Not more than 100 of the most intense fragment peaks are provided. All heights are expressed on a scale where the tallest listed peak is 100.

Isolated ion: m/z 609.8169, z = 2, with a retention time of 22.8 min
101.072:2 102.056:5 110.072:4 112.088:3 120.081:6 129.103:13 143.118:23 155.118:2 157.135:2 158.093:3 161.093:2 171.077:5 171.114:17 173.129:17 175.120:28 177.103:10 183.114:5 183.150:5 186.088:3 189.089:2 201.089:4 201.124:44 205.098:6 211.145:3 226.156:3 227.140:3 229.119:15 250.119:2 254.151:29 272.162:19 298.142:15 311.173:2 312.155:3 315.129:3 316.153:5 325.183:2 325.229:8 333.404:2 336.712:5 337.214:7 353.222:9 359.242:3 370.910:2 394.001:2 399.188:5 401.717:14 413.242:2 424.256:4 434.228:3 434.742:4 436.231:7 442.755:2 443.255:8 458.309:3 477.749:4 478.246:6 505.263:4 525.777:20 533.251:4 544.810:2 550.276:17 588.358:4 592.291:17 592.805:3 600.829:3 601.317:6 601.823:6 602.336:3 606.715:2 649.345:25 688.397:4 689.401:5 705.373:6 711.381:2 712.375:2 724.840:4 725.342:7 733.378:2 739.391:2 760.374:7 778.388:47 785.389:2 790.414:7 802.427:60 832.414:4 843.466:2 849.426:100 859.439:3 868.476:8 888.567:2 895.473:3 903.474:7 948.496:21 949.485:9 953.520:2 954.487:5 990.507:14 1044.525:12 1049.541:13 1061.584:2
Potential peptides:
#1 DLSTPLSAQMR (confidence 0.99)
Mods: none
Share of listed intensity explained: 32%
Cleavages seen: 6 of 10
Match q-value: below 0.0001
Taxon: Acididesulfobacillus acetoxydans
Ion assignments: 101.072 [Imm-Q], 112.088 [Imm-R-NH3], 158.093 [y1-NH3], 175.120 [y1], 201.124 [a2], 229.119 [b2], 254.151 [int(LSA-H2O)], 272.162 [int(LSA)], 298.142 [b3-H2O], 316.153 [b3], 399.188 [b4-H2O], 401.717 [y7++], 592.291 [y5], 705.373 [y6], 802.427 [y7], 903.474 [y8], 990.507 [y9]
Probable co-eluting peptide: NAEIDKRQDFNDAQVTEVLAR (4+, m/z 608.81): 186.088 [b2], 315.129 [b3], 359.242 [y3], 458.309 [y4], 688.397 [y6]

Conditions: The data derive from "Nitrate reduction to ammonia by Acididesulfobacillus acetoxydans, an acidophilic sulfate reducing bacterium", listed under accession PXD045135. Species: Acididesulfobacillus acetoxydans. Digestion protease: trypsin. Run on Orbitrap Exploris 480, fragmented with HCD.